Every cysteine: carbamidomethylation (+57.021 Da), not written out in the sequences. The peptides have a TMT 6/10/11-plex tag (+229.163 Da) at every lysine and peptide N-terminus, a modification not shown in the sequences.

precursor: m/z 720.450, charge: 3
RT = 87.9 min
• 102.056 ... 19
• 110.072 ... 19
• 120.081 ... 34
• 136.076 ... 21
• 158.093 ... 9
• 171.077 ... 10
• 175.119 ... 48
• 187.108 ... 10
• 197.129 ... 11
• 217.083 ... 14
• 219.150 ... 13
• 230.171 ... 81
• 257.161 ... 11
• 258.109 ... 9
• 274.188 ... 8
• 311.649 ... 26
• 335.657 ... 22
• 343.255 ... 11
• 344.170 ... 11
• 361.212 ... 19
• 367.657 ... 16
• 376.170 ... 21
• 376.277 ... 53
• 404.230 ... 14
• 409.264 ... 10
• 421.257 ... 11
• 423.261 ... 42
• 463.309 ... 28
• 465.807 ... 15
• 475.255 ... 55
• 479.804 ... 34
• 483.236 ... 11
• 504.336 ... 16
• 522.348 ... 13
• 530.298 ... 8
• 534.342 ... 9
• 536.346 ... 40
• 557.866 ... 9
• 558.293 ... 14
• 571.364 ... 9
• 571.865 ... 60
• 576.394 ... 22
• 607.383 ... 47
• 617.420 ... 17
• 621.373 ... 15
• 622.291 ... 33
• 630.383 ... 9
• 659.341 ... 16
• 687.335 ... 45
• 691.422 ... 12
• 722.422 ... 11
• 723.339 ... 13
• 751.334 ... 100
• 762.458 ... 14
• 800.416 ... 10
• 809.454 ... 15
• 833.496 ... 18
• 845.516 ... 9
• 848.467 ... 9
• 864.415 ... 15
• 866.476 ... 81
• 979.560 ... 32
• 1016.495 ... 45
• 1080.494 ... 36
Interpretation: EKEILAAIAADLSK
ID confidence: 0.99
Other possibilities: none found
Calculated mass: 2158.3182 Da
Cleavages seen: 11 of 13
Residues whose order the peaks leave open: E1-E3
Assigned peaks: imm(E) at 102.056, cleaved tag at 230.171, internal AAD at 258.109, y1+ at 376.277, b3++ at 423.261, y2+ at 463.309, b4++ at 479.804, b5++ at 536.346, b6++ at 571.865, y3+ at 576.394, b7++ at 607.383, y4+ at 691.422, y5+ at 762.458, y6+ at 833.496, b3+ at 845.516

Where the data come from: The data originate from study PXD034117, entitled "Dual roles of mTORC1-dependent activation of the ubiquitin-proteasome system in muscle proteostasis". Taxon: Mus musculus. The sample: material: skeletal muscle. The proteins were cleaved with trypsin. Analysis was carried out on Q Exactive HF.